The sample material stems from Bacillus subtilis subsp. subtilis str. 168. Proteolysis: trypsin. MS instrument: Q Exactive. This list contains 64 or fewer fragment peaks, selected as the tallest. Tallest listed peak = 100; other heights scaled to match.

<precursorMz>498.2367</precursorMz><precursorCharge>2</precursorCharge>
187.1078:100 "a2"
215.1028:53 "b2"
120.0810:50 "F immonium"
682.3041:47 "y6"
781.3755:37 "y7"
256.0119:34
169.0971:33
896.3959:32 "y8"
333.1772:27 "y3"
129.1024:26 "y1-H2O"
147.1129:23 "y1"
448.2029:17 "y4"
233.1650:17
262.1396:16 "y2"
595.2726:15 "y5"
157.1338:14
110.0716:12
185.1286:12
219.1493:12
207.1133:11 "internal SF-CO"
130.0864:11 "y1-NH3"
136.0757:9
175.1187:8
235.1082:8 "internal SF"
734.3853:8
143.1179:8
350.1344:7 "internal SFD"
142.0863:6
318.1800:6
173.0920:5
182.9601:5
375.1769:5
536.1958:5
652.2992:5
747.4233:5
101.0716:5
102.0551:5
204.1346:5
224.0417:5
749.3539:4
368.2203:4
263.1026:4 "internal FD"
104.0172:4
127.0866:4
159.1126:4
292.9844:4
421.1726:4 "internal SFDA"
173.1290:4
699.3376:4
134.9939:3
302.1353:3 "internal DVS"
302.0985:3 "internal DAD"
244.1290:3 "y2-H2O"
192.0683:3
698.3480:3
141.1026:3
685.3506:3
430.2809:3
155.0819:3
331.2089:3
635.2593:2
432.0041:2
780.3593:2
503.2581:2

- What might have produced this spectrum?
  VDVSFDADK (firm)

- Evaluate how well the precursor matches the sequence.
  A theoretical m/z of 498.2376 puts the error at -1.9 ppm.

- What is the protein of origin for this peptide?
  Copper chaperone CopZ (copZ, O32221), residues 42 to 50.